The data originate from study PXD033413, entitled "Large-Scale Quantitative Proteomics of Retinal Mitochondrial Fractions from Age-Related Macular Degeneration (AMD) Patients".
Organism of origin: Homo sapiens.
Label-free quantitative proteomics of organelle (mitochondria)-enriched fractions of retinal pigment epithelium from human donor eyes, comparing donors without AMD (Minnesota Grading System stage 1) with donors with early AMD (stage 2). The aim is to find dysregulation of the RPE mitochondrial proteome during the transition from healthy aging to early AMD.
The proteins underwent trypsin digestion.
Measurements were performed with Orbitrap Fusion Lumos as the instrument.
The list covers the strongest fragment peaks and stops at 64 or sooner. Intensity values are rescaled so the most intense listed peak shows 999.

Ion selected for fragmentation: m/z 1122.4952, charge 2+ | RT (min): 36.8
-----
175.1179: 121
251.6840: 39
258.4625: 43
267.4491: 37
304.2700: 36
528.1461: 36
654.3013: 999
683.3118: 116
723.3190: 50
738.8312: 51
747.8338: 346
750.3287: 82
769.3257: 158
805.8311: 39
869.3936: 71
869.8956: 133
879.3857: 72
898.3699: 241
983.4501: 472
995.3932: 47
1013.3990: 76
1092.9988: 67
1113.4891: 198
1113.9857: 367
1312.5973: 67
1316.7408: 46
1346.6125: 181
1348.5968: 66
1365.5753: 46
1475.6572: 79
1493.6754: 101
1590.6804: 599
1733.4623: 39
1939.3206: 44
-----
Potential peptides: {"YDVEKDEPVRDEN(deam)GYC(cam)VR": "99%"}
Theoretical neutral mass: 2242.9801 Da
Mass error: -1.9 ppm
Explained intensity: 85%
Organism: Homo sapiens
Observed mass: 2242.976 Da
Peak assignments: 175.1179 y1, 654.3013 y5, 769.3257 y6, 898.3699 y7, 1013.3990 y8, 683.3118 y11++, 747.8338 y12++, 869.3936 y14++, 983.4501 y16++, 750.3287 b6, 1346.6125 b11, 1475.6572 b12, 1590.6804 b13, 995.3932 y8-H2O, 1348.5968 y11-NH3, 738.8312 y12-H2O++, 1113.4891 p-H2O++, 1113.9857 p-NH3++, 869.8956 y14++ 13C